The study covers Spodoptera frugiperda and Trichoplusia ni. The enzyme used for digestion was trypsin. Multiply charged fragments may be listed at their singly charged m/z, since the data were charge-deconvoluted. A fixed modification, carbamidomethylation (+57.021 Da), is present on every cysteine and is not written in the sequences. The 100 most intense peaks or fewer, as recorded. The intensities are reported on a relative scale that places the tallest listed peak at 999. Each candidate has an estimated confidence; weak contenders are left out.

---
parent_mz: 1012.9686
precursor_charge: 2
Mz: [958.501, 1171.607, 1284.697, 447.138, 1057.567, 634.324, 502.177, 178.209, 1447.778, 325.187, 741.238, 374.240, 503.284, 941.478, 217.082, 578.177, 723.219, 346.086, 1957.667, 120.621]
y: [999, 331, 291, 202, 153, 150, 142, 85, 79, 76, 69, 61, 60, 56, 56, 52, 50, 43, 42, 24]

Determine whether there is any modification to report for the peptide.
None to report.

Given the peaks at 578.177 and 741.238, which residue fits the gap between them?
A difference of 163.061 is observed; it matches tyrosine (Y), residue mass 163.063.

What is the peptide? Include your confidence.
TDDDMYINVPNLMENLK [99%]

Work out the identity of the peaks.
217.082 b2; 325.187 internal PNL; 346.086 internal DDD; 374.240 y3; 447.138 b4; 503.284 y4; 578.177 b5; 634.324 y5; 723.219 b6-H2O; 741.238 b6; 941.478 y8-NH3; 958.501 y8; 1057.567 y9; 1171.607 y10; 1284.697 y11; 1447.778 y12